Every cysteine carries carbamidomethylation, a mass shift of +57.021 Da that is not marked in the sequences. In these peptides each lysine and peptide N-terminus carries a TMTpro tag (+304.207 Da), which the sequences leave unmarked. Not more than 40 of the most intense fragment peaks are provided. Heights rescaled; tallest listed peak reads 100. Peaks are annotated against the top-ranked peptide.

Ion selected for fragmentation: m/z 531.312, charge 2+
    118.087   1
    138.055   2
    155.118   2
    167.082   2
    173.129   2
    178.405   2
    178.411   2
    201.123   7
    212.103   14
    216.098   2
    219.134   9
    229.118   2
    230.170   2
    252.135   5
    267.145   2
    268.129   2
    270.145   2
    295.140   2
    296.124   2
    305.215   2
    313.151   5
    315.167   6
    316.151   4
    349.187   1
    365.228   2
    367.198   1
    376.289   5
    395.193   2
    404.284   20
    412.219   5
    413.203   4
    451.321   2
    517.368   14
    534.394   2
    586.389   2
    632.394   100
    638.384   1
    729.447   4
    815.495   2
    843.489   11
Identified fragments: 118.087 y1, 219.134 y2, 404.284 b1, 517.368 b2, 632.394 b3, 729.447 b4, 843.489 b5, 201.123 y2-H2O, 315.167 y3-H2O, 316.151 y3-NH3, 412.219 y4-H2O, 413.203 y4-NH3, 376.289 a1, 815.495 a5, 212.103 internal PN, 216.098 internal NT, 229.118 internal LD, 295.140 internal PNT-H2O, 313.151 internal PNT, 305.215 tag ion
Best match: VLDPNTV
Confidence: confident, 99%
Chemical formula: C41[13C]7H81N9[15N]2O15 | Calculated monoisotopic mass: 1060.6089 Da | From protein: Alpha-1-antiproteinase (SERPINA1, P34955) | Protein's organism: Bos taurus | Precursor neutral mass: 1060.609 Da | Residues whose order the peaks leave open: none

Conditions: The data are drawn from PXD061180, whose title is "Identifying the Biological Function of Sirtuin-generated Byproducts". The sample was taken from Homo sapiens. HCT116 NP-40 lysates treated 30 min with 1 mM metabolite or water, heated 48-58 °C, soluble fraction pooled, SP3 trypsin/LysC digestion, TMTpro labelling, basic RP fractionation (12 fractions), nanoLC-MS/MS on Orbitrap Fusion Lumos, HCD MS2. Sample conditions: strain: HCT116; material: cell lysate; extract: soluble fraction after 48-58 °C heat gradient; multiplexed treatments: water control, O-acetyl-ADP-ribose, ADP-ribose, nicotinamide, NAD, AMP (1 mM each). The digesting enzyme was trypsin. Acquisition details: instrument Orbitrap Fusion Lumos, fragmentation HCD.